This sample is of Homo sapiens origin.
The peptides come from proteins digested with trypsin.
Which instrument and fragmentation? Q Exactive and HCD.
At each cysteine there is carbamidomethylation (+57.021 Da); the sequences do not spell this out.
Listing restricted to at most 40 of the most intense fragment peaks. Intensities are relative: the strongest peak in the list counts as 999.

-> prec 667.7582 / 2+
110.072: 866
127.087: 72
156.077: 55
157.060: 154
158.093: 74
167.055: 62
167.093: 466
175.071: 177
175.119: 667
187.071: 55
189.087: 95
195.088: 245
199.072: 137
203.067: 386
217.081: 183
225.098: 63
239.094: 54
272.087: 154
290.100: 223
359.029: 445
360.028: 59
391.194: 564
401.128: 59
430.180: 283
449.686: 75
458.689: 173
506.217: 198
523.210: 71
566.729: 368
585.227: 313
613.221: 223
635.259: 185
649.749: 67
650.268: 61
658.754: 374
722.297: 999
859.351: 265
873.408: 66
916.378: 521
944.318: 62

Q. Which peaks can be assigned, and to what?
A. {"110.072": "imm H", "158.093": "y1-NH3", "167.093": "int GH-CO", "175.071": "a2", "175.119": "y1", "187.071": "int EG", "189.087": "int SE-CO", "195.088": "int GH", "199.072": "int SE-H2O", "203.067": "b2", "217.081": "int SE", "225.098": "int HS", "272.087": "b3-H2O", "290.100": "b3", "391.194": "y3", "401.128": "b4-H2O", "430.180": "y7^2", "449.686": "y8-H2O^2", "458.689": "y8^2", "506.217": "y4", "523.210": "y9^2", "566.729": "y10^2", "585.227": "a6", "613.221": "b6", "635.259": "y5", "658.754": "precursor-H2O^2", "722.297": "y6", "859.351": "y7", "916.378": "y8", "944.318": "b9"}

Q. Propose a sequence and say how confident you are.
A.
1. SDSEGHSEDSER | near certain

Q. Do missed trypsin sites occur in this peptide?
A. The peptide contains none.